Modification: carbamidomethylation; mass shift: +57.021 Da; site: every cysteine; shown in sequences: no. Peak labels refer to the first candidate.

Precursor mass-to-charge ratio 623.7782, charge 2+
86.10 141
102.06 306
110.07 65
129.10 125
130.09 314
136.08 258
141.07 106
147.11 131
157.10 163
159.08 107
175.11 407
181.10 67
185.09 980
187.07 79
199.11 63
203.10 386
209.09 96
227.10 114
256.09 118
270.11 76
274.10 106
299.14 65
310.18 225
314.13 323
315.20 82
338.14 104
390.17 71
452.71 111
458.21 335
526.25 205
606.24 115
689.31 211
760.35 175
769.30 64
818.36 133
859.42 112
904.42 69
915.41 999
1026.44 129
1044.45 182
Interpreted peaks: y1 147.11 | y2 310.18 | y4 526.25 | y5 689.31 | y6 818.36 | y7 915.41 | y7 2+ 458.21 | y8 1044.45 | b2 203.10 | y1-H2O 129.10 | y1-NH3 130.09 | y8-H2O 1026.44 | b2-H2O 185.09 | b3-H2O 314.13 | a2 175.11 | int. EP-CO 199.11 | int. EP-H2O 209.09 | int. EP 227.10 | int. PEY 390.17 | int. PEYSE 606.24 | int. PEYSEY 769.30 | Imm-E 102.06 | Imm-Y 136.08
ID: TTEPEYSEYK
Assignment confidence: 0.99
Chemical formula: C55H79N11O22
Calculated monoisotopic mass: 1245.5401 Da
Cleavages seen: 7 of 9
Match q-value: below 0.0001
Protein match: RHS repeat protein (GPY51_03415, A0A6L9JGI5)
Taxon: Photorhabdus laumondii
Precursor neutral mass: 1245.542 Da
Order not fixed by the main ion series: S7-E8

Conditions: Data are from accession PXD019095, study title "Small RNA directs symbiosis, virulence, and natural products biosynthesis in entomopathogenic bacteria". Origin (species): Photorhabdus laumondii. The sample was digested using trypsin. Measured on Q Exactive.